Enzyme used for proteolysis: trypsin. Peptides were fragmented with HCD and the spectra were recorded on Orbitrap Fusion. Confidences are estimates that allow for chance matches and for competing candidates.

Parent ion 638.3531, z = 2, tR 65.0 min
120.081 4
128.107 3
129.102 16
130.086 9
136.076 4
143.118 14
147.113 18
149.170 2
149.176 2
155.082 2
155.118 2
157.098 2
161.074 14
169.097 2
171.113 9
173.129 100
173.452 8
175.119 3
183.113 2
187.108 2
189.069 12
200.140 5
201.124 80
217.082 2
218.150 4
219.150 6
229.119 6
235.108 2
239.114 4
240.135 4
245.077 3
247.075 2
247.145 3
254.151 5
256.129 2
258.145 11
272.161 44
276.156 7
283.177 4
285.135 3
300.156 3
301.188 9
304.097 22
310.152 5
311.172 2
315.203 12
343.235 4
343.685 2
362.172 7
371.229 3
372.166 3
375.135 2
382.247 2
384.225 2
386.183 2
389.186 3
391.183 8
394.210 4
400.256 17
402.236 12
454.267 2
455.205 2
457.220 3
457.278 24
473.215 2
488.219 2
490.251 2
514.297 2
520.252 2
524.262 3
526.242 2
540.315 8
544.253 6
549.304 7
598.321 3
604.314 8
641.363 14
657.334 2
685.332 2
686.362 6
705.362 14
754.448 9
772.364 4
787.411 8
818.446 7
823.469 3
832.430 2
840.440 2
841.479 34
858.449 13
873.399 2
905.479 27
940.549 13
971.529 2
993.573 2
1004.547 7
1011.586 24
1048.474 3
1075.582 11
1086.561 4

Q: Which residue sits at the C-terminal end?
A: K = lysine.

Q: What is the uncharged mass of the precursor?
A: 1274.692 Da, from (m/z − 1.00728) × 2.

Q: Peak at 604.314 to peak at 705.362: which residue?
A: Here the gap is 101.048, a match for threonine (T) with its residue mass of 101.048.

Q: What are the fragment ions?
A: 147.113 -> y1 +K, 400.256 -> y4 +PGV, 457.278 -> y5 +G, 604.314 -> y6 +M(ox), 705.362 -> y7 +T, 818.446 -> y8 +L, 905.479 -> y9 +S, 1004.547 -> y10 +V, 1075.582 -> y11 +A, 201.124 -> b2 +TV, 272.161 -> b3 +A, 371.229 -> b4 +V, 129.102 -> y1-H2O, 130.086 -> y1-NH3, 382.247 -> y4-H2O, 540.315 -> y6-CH4SO, 641.363 -> y7-CH4SO, 754.448 -> y8-CH4SO, 841.479 -> y9-CH4SO, 940.549 -> y10-CH4SO, 1011.586 -> y11-CH4SO, 183.113 -> b2-H2O, 254.151 -> b3-H2O, 858.449 -> b9-H2O, 173.129 -> a2, 343.235 -> a4, 143.118 -> int(VA-CO), 155.082 -> int(GP), 157.098 -> int(GV), 169.097 -> int(VS-H2O), 171.113 -> int(VA), 187.108 -> int(VS), 240.135 -> int(AVS-H2O), 258.145 -> int(AVS), 311.172 -> int(GPGV), 362.172 -> int(LTM(ox))

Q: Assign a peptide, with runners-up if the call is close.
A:
* TVAVSLTM(ox)GPGVK | 99%
Apparently also in the isolation window: GMDIATHFSPAK/2 at m/z 637.81, with 189.069 -> b2, 218.150 -> y2, 304.097 -> b3, 315.203 -> y3, 402.236 -> y4, 488.219 -> b5, 549.304 -> y5, 686.362 -> y6, 787.411 -> y7, 873.399 -> b8, 971.529 -> y9, 1086.561 -> y10